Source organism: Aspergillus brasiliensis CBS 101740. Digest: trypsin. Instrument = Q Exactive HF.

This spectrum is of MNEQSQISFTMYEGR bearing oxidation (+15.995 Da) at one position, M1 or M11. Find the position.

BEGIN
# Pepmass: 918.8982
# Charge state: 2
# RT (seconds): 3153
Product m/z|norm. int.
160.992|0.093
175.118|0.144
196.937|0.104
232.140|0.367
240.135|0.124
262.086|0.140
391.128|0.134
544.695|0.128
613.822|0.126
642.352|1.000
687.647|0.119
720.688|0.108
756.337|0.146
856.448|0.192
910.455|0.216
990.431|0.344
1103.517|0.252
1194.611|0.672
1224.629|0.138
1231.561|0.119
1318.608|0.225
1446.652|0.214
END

The modification is on M1: M(ox)NEQSQISFTMYEGR. The fragment evidence, y8 at 990.431, y9 at 1103.517 and y11 at 1318.608, agrees with M1 but not with M11.

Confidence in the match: firm
Matched peaks: y2 (232.140); y8 (990.431); y9 (1103.517); y11 (1318.608); y12 (1446.652); y6 (756.337); y1 (175.118); b2 (262.086); b3 (391.128)